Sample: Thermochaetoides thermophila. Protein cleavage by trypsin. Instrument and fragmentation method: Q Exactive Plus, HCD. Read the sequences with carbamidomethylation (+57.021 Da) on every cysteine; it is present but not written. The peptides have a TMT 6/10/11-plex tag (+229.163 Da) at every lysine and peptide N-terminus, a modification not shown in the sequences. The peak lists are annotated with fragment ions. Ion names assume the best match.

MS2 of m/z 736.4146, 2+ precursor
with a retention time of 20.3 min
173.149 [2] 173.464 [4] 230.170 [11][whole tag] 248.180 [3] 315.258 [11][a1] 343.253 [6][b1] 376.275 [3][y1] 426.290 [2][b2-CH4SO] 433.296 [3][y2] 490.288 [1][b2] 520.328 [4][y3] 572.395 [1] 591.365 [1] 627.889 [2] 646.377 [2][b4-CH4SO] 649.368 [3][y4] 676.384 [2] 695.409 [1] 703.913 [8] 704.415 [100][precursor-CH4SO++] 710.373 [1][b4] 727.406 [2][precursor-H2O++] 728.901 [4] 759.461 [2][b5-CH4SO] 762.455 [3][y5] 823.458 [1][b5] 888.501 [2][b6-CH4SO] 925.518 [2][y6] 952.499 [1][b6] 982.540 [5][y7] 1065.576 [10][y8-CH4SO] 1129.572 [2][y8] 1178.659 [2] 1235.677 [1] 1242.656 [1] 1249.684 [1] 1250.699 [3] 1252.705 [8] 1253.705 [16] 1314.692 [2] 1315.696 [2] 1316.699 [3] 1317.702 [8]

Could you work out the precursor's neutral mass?
First m/z − 1.00728, then × 2: 1470.815 Da.

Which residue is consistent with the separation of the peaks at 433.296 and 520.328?
Gap 87.032: serine (S), residue mass 87.032.

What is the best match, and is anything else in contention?
IM[Oxidation]GYIESGK, probability 99%